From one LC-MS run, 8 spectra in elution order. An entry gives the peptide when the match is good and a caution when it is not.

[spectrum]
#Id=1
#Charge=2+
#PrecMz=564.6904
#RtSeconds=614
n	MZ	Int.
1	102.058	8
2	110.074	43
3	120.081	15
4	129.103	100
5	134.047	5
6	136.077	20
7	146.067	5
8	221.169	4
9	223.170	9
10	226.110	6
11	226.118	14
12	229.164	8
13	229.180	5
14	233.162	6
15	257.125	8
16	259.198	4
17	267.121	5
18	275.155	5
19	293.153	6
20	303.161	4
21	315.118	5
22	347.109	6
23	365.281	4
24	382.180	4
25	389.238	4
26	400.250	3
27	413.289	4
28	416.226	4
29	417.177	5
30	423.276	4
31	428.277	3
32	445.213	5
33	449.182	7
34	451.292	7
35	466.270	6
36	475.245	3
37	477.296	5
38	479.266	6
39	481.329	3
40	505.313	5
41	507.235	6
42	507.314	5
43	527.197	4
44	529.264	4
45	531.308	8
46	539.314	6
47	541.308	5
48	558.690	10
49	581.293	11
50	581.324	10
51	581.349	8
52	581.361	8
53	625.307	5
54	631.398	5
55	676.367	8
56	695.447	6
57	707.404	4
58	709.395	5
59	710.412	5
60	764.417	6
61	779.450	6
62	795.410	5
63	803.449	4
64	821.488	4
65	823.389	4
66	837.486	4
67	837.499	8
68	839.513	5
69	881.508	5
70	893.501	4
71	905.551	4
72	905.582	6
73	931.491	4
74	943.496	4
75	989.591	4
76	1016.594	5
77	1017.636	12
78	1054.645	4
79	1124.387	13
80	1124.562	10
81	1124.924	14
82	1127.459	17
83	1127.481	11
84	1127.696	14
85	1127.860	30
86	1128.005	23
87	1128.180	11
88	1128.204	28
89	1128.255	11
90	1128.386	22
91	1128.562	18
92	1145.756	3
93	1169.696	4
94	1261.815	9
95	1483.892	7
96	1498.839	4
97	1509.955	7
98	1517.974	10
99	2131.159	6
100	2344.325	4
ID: unassigned
Measured neutral mass: 1127.366 Da

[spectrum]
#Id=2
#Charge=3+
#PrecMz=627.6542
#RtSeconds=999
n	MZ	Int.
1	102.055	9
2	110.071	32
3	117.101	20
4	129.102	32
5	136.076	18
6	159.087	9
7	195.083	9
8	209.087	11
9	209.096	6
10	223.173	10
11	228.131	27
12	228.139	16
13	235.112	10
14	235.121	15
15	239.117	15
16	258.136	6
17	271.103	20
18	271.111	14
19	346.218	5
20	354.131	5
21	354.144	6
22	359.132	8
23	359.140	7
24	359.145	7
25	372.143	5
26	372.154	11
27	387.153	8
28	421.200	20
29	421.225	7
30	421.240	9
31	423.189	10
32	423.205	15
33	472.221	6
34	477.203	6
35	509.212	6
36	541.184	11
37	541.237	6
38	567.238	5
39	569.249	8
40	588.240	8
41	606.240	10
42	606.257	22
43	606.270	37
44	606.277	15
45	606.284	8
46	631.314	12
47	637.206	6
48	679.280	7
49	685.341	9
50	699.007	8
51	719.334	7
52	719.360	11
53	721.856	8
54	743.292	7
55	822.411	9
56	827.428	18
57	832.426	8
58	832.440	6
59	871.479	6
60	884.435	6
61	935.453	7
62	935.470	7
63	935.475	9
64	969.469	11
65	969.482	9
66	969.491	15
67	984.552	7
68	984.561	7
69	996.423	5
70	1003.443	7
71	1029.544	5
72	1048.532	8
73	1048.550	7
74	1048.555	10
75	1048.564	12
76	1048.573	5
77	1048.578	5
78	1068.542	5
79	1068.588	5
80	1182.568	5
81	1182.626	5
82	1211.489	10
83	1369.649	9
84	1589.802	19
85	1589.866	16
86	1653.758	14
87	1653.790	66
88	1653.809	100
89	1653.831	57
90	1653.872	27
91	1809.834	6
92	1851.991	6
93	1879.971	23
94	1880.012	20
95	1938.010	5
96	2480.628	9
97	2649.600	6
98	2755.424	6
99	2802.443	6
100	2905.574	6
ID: VQPNM[+15.9949]LNVHLLPHTHD, probability 0.99
Mods: oxidation on M5
Calculated mass: 1879.9363 Da
Measured neutral mass: 1879.941 Da
Residues the ladder does not order: V1-Q2, P3-N4, M5-L6, H15-D16
Fragment assignments: y2 (271.103), y3 (372.154), y4 (509.212), y5 (606.257), y6 (719.360), y7 (832.426), y8 (969.491), y9 (1068.542), y10 (1182.626), y12^2 (721.856), y14 (1653.809), y14^2 (827.428), b2 (228.131), y3-H2O (354.144), y5-H2O (588.240), y14-CH4SO (1589.802), b4-H2O (421.225), b5-NH3 (569.249), int(PNM[+15.9949]) (359.140), int(PNM[+15.9949]L) (472.221), int(PNM[+15.9949]LNV) (685.341), imm. H (110.071)

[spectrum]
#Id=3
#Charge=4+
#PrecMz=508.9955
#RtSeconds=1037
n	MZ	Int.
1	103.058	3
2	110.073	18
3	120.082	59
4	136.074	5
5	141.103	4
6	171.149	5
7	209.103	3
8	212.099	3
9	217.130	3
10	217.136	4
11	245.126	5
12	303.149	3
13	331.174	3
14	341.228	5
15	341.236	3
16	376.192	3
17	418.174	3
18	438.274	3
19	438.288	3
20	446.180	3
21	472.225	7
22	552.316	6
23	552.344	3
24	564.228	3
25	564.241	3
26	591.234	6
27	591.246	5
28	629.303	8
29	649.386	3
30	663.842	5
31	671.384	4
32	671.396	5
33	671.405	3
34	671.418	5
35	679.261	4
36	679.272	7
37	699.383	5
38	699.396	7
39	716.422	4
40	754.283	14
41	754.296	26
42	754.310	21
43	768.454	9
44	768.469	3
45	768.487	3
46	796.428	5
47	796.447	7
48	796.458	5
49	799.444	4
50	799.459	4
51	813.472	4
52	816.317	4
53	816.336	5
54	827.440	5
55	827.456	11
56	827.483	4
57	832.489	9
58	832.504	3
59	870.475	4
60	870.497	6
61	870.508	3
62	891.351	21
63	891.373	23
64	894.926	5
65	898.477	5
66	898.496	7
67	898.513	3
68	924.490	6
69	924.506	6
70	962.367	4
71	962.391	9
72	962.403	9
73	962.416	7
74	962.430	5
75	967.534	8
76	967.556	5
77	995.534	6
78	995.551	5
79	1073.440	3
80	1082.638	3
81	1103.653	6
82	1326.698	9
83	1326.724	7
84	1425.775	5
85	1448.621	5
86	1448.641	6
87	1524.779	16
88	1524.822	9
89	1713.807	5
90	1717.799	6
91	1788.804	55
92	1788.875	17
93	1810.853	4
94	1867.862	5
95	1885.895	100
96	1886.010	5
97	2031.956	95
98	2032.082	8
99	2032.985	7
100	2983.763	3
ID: FPALRPGGFQAHYRDEDG, probability 0.99
Mods: none
Calculated mass: 2031.9551 Da
Measured neutral mass: 2031.953 Da
Residues the ladder does not order: L4-R5, P6-G8, F9-Q10, R14-D15, E16-G18
Fragment assignments: y5 (591.234), y6 (754.296), y7 (891.351), y7^2 (446.180), y8 (962.391), y13 (1448.621), y15 (1717.799), y16 (1788.875), y16^2 (894.926), y17 (1885.895), y17^3 (629.303), y17^4 (472.225), b2 (245.126), b8 (796.447), b15 (1713.807), y9-NH3 (1073.440), y17-H2O (1867.862), a2 (217.136), a8 (768.454), int(PGG) (212.099), int(ALR) (341.228), int(PALR) (438.274), int(YRDE) (564.241), imm. H (110.073), imm. F (120.082), imm. Y (136.074)

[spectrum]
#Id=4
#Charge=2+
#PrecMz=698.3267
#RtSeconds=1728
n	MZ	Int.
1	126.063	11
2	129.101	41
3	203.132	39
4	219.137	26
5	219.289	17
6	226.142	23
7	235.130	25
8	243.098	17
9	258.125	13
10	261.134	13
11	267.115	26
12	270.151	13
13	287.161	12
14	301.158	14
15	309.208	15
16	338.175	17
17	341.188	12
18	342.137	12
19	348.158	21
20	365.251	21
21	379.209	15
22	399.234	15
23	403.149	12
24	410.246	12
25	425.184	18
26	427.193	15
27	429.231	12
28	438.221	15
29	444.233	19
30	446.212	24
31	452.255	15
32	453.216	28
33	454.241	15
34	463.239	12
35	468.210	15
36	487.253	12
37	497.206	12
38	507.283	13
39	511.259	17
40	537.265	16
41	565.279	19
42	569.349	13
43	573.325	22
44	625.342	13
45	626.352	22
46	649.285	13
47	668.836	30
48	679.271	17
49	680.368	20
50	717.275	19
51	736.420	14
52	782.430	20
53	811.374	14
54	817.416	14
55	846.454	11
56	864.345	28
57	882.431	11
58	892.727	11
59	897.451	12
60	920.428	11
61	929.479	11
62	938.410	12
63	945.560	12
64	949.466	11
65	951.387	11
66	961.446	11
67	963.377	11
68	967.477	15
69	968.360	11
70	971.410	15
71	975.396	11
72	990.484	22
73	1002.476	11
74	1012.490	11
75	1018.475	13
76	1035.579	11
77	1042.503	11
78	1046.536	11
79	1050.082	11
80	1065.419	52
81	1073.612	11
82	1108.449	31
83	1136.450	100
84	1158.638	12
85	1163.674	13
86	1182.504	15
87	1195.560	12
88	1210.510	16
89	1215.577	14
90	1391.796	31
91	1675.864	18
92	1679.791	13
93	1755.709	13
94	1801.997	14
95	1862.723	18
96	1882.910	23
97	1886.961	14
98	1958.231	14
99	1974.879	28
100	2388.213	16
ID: none found
Measured neutral mass: 1394.639 Da

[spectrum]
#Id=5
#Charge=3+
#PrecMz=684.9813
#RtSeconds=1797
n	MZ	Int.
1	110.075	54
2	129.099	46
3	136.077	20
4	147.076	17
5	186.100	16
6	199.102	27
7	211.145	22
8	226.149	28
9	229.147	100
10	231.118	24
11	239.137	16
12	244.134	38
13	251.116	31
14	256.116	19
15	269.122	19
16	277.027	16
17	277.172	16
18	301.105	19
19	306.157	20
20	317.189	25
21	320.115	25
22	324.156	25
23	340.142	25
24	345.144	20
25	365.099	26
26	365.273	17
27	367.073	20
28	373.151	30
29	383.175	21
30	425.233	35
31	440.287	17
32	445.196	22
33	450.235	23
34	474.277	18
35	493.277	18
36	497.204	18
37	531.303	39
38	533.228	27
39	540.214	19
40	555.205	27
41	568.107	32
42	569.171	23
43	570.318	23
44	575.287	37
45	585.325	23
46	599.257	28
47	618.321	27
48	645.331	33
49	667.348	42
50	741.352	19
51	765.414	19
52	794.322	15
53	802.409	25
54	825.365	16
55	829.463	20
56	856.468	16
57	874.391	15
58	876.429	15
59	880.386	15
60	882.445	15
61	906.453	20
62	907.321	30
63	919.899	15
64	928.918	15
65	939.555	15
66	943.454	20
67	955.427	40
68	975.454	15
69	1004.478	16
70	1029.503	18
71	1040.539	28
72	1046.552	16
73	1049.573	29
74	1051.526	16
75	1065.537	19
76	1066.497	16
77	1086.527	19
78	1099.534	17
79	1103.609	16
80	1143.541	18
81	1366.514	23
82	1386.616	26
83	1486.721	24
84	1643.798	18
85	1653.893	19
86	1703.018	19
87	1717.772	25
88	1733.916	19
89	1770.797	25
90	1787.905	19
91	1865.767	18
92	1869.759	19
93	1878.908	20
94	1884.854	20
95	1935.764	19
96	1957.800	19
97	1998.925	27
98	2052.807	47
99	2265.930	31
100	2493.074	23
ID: PQGGGNRAKYESAGM[+15.9949]SCVPQ, probability 0.50
Measured neutral mass: 2051.922 Da
Fragment assignments: y1 (147.076), y2 (244.134), y5 (533.228), y13 (1386.616), y17 (1770.797), b7 (667.348), b10 (1029.503), b9-NH3^2 (425.233), imm. Y (136.077)

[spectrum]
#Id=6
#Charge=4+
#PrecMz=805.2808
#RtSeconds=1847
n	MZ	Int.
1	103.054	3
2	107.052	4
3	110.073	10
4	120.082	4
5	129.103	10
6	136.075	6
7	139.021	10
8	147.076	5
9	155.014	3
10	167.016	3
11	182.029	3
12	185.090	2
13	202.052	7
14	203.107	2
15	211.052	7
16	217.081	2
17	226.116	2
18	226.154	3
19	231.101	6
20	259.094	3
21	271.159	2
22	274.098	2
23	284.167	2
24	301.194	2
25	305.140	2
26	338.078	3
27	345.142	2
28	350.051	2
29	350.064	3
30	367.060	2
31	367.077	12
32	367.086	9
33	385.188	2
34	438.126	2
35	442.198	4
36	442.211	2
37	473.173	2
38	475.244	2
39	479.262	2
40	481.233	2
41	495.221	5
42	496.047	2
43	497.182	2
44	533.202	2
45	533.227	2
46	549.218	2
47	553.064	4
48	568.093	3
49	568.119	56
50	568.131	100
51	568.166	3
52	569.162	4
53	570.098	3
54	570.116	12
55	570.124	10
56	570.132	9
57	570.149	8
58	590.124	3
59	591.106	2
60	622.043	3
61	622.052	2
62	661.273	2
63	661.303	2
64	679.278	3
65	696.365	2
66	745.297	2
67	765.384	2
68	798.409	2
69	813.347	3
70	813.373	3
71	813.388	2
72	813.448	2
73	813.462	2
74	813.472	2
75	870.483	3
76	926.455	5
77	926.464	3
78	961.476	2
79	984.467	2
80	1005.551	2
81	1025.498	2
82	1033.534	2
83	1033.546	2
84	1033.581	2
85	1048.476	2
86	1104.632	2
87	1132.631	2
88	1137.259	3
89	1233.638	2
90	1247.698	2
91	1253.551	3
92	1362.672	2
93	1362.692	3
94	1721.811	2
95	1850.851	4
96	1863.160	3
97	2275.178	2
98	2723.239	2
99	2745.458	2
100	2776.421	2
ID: none found
Measured neutral mass: 3217.094 Da

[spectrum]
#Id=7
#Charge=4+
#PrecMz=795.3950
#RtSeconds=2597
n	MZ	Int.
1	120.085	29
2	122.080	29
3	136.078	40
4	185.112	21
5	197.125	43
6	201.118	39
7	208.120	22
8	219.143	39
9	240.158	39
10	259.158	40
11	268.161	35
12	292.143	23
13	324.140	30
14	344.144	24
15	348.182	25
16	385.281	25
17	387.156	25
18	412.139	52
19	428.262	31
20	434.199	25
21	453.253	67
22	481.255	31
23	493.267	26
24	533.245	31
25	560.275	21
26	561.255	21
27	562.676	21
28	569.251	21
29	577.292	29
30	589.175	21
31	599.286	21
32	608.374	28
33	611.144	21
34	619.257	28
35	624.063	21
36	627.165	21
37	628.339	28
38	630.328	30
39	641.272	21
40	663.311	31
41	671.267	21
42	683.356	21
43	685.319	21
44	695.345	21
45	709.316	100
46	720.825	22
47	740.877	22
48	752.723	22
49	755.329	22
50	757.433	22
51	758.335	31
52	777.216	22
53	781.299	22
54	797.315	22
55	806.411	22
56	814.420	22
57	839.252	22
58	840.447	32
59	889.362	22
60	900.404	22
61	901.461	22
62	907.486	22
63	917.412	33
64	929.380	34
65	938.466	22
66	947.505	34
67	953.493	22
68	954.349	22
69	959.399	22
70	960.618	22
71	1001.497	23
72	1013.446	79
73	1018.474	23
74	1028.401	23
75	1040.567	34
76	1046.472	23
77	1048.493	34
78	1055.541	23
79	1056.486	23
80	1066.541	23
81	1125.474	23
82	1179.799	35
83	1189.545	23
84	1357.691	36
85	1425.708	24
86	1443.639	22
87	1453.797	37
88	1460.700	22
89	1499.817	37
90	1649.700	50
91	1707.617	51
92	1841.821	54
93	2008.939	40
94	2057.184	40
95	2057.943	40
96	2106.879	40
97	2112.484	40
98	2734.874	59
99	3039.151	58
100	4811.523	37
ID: unassigned
Measured neutral mass: 3177.551 Da

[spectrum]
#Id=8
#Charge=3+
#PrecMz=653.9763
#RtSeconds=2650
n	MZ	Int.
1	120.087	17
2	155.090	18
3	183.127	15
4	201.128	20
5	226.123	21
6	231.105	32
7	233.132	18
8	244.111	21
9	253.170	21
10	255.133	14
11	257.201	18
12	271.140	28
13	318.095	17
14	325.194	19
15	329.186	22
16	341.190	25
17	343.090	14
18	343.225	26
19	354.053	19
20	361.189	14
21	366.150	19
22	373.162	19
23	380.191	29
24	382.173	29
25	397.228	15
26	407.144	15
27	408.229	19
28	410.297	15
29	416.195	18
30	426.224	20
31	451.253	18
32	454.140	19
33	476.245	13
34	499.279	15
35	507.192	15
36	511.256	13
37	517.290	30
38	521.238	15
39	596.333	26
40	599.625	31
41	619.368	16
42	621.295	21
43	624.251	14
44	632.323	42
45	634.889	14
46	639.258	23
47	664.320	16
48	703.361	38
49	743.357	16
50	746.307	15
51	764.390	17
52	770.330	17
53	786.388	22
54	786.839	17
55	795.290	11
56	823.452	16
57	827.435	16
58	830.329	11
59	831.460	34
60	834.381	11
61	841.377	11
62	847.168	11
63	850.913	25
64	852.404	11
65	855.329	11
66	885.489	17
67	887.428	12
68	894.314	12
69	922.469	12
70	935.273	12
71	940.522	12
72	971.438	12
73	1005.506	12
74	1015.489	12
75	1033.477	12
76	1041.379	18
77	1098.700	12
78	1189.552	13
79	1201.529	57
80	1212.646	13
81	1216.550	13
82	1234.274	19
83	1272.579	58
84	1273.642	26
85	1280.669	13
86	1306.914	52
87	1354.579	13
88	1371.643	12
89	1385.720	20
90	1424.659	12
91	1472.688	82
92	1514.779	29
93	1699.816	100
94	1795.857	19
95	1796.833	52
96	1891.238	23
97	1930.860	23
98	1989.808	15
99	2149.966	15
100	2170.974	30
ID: no confident match
Measured neutral mass: 1958.907 Da

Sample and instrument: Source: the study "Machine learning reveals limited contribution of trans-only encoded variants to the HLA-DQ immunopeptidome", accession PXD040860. The sample under study is from Homo sapiens. The sample: run type: fraction series; strain: IHW09100; material: HLA-homozygous B lymphoblastoid cells; medium: RPMI with 15% fetal bovine serum and sodium pyruvate; extract: HLA-DQ-bound peptides (SPVL3 antibody affinity eluate); fraction: RP-HPLC fraction 21. No enzymatic digestion preceded the measurement of these peptides. Acquisition instrument: TripleTOF 5600.